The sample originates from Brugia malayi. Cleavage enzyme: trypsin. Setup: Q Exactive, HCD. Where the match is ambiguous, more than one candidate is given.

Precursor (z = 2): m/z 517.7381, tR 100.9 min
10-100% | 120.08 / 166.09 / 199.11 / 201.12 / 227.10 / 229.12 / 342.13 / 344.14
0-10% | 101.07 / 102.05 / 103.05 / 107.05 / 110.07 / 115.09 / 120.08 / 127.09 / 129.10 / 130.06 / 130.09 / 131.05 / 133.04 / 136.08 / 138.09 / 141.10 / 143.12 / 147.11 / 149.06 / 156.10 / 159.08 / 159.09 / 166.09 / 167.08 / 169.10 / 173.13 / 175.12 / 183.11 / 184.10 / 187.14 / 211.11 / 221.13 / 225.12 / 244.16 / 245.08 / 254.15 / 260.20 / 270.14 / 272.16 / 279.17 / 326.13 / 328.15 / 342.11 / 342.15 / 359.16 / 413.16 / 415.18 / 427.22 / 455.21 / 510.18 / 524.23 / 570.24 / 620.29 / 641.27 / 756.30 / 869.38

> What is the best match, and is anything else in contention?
{"DLDAPEDIF": "firm"}

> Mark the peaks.
166.09: y1 +F
279.17: y2 +I
620.29: y5 +PED
229.12: b2 +DL
344.14: b3 +D
415.18: b4 +A
641.27: b6 +PE
756.30: b7 +D
869.38: b8 +I
211.11: b2-H2O
326.13: b3-H2O
201.12: a2
141.10: internal AP-CO
169.10: internal AP
199.11: internal PE-CO
227.10: internal PE
245.08: internal ED
342.13: internal PED
413.16: internal DAPE
455.21: internal PEDI
102.05: Imm-E
120.08: Imm-F

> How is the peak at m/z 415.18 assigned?
It is b4 at m/z 415.18: the first 4 residues (DLDA), charge 1+.

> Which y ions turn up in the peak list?
y1, y2 and y5.

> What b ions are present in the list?
b2, b3, b4, b6, b7 and b8.

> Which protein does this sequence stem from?
Serrate RNA effector molecule homolog (Bm3078, A0A4E9F7N9), residues 758 to 766.